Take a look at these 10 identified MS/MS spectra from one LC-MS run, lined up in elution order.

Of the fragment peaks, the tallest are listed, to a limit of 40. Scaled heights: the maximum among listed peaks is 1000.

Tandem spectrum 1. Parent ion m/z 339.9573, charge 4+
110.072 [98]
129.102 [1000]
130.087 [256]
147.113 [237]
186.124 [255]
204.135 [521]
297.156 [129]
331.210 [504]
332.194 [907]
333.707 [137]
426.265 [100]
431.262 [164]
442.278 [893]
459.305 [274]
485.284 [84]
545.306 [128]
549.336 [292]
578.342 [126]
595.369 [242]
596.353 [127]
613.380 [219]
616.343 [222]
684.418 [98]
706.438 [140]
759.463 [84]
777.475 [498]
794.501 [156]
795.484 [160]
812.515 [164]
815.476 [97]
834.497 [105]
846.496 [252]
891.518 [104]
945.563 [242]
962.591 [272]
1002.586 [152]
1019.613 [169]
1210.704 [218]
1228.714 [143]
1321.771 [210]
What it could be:
1) KVRGTAKANVGAGK (almost certain)
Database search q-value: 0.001
Protein's organism: Homo sapiens
Order not shown by the fragments: V2-T5, G11-A12
Explained peaks: 129.102 = y1-H2O, 332.194 = y4, 204.135 = y2, 130.087 = y1-NH3, 186.124 = y2-H2O, 595.369 = b6-H2O, 147.113 = y1, 616.343 = y7, 613.380 = b6, 1210.704 = b13, 431.262 = y5, 812.515 = b8, 795.484 = b8-NH3, 794.501 = b8-H2O, 1228.714 = y13, 545.306 = y6, 596.353 = b6-NH3, 815.476 = y9

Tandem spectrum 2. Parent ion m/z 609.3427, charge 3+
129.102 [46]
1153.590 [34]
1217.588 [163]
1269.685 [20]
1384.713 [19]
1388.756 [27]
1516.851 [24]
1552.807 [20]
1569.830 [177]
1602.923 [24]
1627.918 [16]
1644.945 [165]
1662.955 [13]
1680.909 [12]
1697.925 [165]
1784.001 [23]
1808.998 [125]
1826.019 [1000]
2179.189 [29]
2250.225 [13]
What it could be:
1) KKGKDSLYAQGRRRY (highly likely)
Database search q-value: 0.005
Protein's organism: Homo sapiens
Order not shown by the fragments: G3-K4, S6-R14
Explained peaks: 1826.019 = p, 1569.830 = y13, 1644.945 = b14, 1697.925 = y14, 129.102 = b2^2, 1269.685 = y10, 1552.807 = y13-NH3, 1384.713 = y11, 1627.918 = b14-NH3, 1680.909 = y14-NH3

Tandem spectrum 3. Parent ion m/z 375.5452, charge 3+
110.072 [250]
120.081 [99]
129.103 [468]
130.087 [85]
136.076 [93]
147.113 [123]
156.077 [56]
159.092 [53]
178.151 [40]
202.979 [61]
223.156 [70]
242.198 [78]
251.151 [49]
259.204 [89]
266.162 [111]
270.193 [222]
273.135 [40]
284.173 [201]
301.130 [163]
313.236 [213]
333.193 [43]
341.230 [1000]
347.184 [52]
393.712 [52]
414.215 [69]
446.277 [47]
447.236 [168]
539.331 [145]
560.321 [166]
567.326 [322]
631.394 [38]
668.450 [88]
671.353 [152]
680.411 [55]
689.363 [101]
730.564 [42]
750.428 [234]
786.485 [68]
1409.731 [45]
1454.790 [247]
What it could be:
1) HINEGKLWK (highly likely)
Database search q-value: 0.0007
Protein's organism: Homo sapiens
Order not shown by the fragments: H1-I2, N3-E4, G5-K6
Explained peaks: 129.103 = y1-H2O, 110.072 = immonium H, 147.113 = y1, 130.087 = y1-NH3, 223.156 = a2, 159.092 = immonium W, 347.184 = b3-H2O, 251.151 = b2, 446.277 = y3, 333.193 = y2, 631.394 = y5

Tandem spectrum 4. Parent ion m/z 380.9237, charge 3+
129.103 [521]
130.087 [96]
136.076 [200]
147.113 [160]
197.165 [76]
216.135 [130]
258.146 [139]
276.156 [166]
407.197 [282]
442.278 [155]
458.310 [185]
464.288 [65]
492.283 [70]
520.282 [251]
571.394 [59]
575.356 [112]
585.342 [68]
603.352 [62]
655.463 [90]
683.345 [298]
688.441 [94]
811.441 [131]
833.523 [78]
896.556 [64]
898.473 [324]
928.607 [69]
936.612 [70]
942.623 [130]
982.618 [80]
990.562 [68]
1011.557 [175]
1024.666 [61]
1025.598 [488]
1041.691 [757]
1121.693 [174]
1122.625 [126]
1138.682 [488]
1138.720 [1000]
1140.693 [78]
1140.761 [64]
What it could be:
1) VVRKSIARVL (highly likely)
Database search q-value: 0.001
Protein's organism: Homo sapiens
Order not shown by the fragments: R3-S5, A7-L10
Explained peaks: 1041.691 = y9, 458.310 = y4, 942.623 = y8, 1140.761 = p, 1024.666 = y9-NH3, 571.394 = y5

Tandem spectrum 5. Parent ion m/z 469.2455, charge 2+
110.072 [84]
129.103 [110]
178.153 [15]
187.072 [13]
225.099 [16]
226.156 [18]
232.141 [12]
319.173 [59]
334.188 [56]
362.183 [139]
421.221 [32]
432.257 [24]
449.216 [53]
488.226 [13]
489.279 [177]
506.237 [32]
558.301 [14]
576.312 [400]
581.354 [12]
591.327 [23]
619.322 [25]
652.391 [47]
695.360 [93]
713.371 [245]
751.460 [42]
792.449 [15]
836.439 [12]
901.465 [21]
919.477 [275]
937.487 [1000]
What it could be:
1) [Gln->pyro-Glu]-QLHSGISGR (almost certain)
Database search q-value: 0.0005
Protein's organism: Homo sapiens
Order not shown by the fragments: Q1-L2, G8-R9
Explained peaks: 937.487 = p, 576.312 = y6, 713.371 = y7, 489.279 = y5, 362.183 = b3, 695.360 = y7-H2O, 110.072 = immonium H, 319.173 = y3, 334.188 = a3, 449.216 = b4, 506.237 = b5, 421.221 = a4, 619.322 = b6, 432.257 = y4, 591.327 = a6, 225.099 = internal HS, 558.301 = y6-H2O, 488.226 = b5-H2O, 232.141 = y2

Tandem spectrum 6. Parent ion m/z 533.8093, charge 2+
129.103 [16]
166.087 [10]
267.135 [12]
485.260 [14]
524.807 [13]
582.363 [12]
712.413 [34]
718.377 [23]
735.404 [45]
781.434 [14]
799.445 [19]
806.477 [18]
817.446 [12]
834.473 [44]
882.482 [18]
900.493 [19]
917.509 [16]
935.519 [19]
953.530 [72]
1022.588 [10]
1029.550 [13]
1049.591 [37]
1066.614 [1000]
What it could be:
1) RRGDLHVTL (highly likely)
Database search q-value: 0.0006
Protein's organism: Homo sapiens
Order not shown by the fragments: R1-D4, L5-H6
Explained peaks: 1066.614 = p, 735.404 = b6, 834.473 = b7, 718.377 = b6-NH3, 935.519 = b8, 806.477 = a7, 917.509 = b8-H2O, 485.260 = b4, 524.807 = p-H2O^2, 582.363 = y5, 817.446 = b7-NH3

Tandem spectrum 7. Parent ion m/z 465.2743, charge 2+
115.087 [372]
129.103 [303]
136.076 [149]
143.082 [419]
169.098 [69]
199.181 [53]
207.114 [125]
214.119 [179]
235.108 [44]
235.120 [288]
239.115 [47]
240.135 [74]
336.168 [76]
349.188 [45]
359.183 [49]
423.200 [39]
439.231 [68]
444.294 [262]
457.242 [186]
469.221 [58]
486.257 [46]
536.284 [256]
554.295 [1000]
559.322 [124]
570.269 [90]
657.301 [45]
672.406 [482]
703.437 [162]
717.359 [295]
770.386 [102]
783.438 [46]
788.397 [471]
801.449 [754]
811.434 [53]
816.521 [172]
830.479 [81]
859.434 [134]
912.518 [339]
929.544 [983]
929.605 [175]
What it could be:
1) KELDLRGV (almost certain)
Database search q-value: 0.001
Order not shown by the fragments: L5-V8
Explained peaks: 929.544 = p, 801.449 = y7, 672.406 = y6, 235.120 = b4-NH3^2, 444.294 = y4, 559.322 = y5, 240.135 = b2-H2O, 486.257 = b4, 783.438 = y7-H2O

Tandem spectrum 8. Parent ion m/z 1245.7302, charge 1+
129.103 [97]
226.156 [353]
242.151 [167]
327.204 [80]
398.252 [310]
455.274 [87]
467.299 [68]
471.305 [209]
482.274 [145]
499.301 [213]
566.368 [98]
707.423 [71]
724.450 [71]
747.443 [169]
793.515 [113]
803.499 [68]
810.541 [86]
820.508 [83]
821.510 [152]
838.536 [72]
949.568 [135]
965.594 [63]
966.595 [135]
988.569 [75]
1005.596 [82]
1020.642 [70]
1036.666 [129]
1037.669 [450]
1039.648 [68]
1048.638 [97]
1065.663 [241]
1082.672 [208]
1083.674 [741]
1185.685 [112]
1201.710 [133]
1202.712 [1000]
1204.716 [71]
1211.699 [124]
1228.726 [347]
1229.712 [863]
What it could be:
1) IQRTPKIQVY (almost certain)
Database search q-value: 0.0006
Protein's organism: Homo sapiens
Order not shown by the fragments: I1-Q2, P5-K6, I7-Q8, V9-Y10
Explained peaks: 398.252 = b3, 499.301 = b4, 471.305 = a4, 747.443 = y6, 242.151 = b2, 820.508 = b7-NH3, 724.450 = b6, 707.423 = b6-NH3, 965.594 = b8

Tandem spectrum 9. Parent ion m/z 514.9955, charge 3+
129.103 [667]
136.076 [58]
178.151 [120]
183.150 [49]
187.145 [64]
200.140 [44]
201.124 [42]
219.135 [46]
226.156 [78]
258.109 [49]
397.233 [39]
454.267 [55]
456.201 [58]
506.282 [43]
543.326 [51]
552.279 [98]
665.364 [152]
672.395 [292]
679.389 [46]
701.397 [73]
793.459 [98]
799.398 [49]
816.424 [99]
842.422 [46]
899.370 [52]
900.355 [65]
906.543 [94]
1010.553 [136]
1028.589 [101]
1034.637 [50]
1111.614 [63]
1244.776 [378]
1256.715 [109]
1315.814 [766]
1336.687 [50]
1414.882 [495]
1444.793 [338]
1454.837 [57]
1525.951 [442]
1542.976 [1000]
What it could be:
1) KVAPLKIKLGGFGSK (almost certain)
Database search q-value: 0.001
Protein's organism: Homo sapiens
Order not shown by the fragments: P4-L5, G10-K15
Explained peaks: 1542.976 = p, 1315.814 = y13, 129.103 = y1-H2O, 1414.882 = y14, 1244.776 = y12, 665.364 = y7, 793.459 = y8, 552.279 = y6, 906.543 = y9, 1034.637 = y10, 397.233 = y8^2

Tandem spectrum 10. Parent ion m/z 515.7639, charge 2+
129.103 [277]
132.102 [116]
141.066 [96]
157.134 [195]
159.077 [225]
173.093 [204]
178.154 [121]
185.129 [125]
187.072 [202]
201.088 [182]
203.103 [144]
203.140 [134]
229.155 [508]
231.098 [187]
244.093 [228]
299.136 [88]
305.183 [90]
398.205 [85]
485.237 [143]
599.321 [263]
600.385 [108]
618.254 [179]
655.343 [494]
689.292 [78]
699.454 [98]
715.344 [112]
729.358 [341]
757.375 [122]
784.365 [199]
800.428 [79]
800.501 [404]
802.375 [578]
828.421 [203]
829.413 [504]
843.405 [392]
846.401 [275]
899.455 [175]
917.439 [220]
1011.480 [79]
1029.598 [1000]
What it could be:
1) LATEHYSPL (almost certain)
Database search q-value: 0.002
Protein's organism: Homo sapiens
Order not shown by the fragments: T3-Y6
Explained peaks: 802.375 = b7, 229.155 = y2, 846.401 = y7, 917.439 = y8, 784.365 = b7-H2O, 157.134 = a2, 185.129 = b2, 132.102 = y1, 715.344 = b6

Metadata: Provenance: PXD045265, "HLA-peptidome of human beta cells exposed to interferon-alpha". Sample organism: Homo sapiens. Take into account that no protease digestion was applied to these peptides. Measured on Q Exactive HF.